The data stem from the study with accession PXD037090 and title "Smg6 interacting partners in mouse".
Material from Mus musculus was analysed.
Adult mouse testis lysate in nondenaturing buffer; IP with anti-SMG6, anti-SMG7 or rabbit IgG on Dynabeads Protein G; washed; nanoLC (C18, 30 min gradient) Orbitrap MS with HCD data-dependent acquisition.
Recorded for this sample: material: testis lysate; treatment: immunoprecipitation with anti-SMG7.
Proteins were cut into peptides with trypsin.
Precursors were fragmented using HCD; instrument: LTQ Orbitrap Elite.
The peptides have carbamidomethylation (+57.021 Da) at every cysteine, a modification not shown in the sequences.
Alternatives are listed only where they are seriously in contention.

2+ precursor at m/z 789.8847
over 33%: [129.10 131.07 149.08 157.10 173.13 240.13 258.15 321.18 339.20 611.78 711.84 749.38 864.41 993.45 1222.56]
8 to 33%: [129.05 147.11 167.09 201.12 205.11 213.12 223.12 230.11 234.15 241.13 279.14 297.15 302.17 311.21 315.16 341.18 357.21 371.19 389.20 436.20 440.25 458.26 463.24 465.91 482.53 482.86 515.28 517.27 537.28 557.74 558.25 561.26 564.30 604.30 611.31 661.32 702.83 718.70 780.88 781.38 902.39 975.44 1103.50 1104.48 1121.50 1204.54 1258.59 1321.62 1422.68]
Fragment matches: [(129.10, "a2"), (147.11, "y1"), (157.10, "b2"), (173.13, "internal-VT-CO"), (201.12, "internal-VT"), (230.11, "internal-TQ"), (234.15, "y2"), (240.13, "b3-H2O"), (258.15, "b3"), (302.17, "internal-TVT"), (321.18, "y3"), (339.20, "b4-H2O"), (357.21, "b4"), (436.20, "y4"), (440.25, "b5-H2O"), (458.26, "b5"), (561.26, "y10++"), (564.30, "y5"), (611.78, "y11++"), (661.32, "y12++"), (702.83, "y13-H2O++"), (711.84, "y13++"), (749.38, "y7"), (780.88, "prec-H2O++"), (781.38, "prec-NH3++"), (864.41, "y8"), (975.44, "y9-H2O"), (993.45, "y9"), (1103.50, "y10-H2O"), (1104.48, "y10-NH3"), (1121.50, "y10"), (1204.54, "y11-H2O"), (1222.56, "y11"), (1258.59, "b12"), (1321.62, "y12"), (1422.68, "y13")]
Best candidate: GVTVTQEDGQKDSSK
Confidence: almost certain
Modifications: none; Calculated monoisotopic mass: 1577.7533 Da; Cleavages seen: 12 of 14; Source protein: Isoform 3 of Nonsense-mediated mRNA decay factor SMG7 (Smg7, Q5RJH6-3); Precursor neutral mass: 1577.755 Da; Stretches of unproven order: G1-V2, G9-Q10